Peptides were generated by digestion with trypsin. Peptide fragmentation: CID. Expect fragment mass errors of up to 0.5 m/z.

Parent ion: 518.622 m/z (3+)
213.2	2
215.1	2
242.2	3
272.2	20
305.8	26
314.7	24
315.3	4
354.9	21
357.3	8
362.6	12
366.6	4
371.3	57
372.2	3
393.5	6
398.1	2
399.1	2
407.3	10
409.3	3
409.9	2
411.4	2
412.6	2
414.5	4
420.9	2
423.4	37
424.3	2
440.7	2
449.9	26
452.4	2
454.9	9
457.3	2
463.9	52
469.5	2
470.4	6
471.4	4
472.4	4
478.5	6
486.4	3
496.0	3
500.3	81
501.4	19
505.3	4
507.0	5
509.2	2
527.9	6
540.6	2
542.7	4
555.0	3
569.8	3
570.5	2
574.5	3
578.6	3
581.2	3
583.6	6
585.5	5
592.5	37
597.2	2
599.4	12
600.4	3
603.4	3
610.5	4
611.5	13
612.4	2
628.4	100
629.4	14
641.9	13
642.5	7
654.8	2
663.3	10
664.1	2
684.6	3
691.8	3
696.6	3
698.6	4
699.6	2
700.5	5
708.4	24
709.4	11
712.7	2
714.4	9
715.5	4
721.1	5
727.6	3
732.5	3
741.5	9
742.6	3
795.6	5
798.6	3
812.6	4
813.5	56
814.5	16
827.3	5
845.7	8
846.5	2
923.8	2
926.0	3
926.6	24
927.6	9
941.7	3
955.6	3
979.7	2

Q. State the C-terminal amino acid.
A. Arginine, written R.

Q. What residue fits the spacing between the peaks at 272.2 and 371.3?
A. The interval measures 99.1 and matches valine (V), residue mass 99.1.

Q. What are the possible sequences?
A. LDKLEDVLQEVPR
Posterior probability: 0.99

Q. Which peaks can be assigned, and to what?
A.
628.4	y(5)+
500.3	y(4)+
371.3	y(3)+
813.5	b(7)+
463.9	b(8)++
592.5	b(10)++
314.7	y(5)++
926.6	b(8)+
272.2	y(2)+
501.4	y(4)+ iso1
814.5	b(7)+ iso1
629.4	y(5)+ iso1
641.9	b(11)++
611.5	y(5)-NH3+
599.4	b(5)+ or y(10)++
407.3	b(7)++
663.3	y(11)++
741.5	y(6)+
454.9	b(8)-H2O++
927.6	b(8)+ iso1
714.4	b(6)+
357.3	b(3)+
470.4	b(4)+
715.5	b(6)+ iso1
372.2	y(3)+ iso1
742.6	y(6)+ iso1
955.6	y(8)+
612.4	y(5)-NH3+ iso1

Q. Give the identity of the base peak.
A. What appears at m/z 628.4 is y(5)+, namely the last 5 residues (QEVPR), charge 1+.